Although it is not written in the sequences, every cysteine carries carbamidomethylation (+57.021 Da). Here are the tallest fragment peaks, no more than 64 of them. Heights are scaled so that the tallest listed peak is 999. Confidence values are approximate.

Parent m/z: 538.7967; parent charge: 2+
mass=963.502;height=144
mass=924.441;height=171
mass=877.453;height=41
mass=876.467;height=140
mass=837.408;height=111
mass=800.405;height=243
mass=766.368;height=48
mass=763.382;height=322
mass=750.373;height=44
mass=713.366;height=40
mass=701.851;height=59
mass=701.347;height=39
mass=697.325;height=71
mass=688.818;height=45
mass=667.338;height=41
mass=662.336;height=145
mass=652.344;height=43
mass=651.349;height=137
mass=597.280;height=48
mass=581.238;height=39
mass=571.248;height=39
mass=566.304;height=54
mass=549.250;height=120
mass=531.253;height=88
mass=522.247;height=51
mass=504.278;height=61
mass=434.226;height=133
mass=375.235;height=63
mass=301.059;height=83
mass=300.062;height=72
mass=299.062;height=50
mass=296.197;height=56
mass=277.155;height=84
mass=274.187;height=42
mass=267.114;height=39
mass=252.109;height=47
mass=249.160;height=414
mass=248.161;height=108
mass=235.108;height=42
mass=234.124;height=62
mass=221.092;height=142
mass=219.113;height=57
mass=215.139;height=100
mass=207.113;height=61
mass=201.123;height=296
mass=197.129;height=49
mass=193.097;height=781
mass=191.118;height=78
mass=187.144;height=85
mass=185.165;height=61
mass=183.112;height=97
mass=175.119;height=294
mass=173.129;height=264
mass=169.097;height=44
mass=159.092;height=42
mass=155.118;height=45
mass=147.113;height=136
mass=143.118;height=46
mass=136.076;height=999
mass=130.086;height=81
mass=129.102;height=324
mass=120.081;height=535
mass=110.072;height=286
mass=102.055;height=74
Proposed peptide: LSITIDGETK
Probability: 0.99
Modified residues: none | Bonds covered: 8 of 9 | Order not fixed by the main ion series: G7-E8
Labelled peaks: {"Imm-E": 102.06, "y1-H2O": 129.10, "y1-NH3": 130.09, "y1": 147.11, "a2": 173.13, "b2-H2O": 183.11, "b2": 201.12, "y2": 248.16, "b3-H2O": 296.20, "y4": 434.23, "y5": 549.25, "y6": 662.34, "y7": 763.38, "y8": 876.47, "y9": 963.50}

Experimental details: Sampled organism(s): Mus musculus. Enzyme used for proteolysis: trypsin. Which instrument and fragmentation? Q Exactive and HCD.